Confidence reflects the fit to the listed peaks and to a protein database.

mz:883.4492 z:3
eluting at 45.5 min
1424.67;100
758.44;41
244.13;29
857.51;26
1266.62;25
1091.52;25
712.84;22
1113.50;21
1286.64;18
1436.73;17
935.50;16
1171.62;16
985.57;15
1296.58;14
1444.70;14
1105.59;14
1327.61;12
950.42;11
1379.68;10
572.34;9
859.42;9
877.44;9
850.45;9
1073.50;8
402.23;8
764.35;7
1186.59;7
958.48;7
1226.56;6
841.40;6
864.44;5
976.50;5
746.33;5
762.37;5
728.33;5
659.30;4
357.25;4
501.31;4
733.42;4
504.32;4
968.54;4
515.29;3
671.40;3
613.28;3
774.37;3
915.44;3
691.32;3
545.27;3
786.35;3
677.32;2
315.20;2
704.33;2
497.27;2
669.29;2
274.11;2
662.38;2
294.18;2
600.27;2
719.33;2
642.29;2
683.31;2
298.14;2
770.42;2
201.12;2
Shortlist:
1. FSGLANSSIVDISADGEQVSVAVSAPK (confident)
Modifications: none | Formula: C114H186N30O42 | Calculated monoisotopic mass: 2647.3341 Da | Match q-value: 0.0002 | Protein match: Ribosomal eL28/Mak16 domain-containing protein (PPAR00522_LOCUS1073, A0A7S0UR37) | Residues: 42-68 | Precursor neutral mass: 2647.326 Da | Stretches of unproven order: F1-S7, S13-A14, G16-E17, A25-K27
Labelled peaks:
- y8, 758.44
- y9, 857.51
- b11, 1091.52
- y13, 1286.64
- y12, 1171.62
- y10, 985.57
- y15, 1444.70
- y6, 572.34
- b9-H2O, 859.42
- b9, 877.44
- b11-H2O, 1073.50
- y4, 402.23
- b8, 764.35
- b12-H2O, 1186.59
- b10-H2O, 958.48
- b10, 976.50
- b8-H2O, 746.33
- b7-H2O, 659.30
- y5, 501.31
- y10-NH3, 968.54
- y7, 671.40
- b7, 677.32
- y3, 315.20
- y16-H2O^2, 770.42

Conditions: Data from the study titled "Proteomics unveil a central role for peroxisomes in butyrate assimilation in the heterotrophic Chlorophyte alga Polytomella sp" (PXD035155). The sample comes from Polytomella sp. SAG 198.80. Digestion of the proteins employed trypsin. What were the spectra measured on? Q Exactive HF.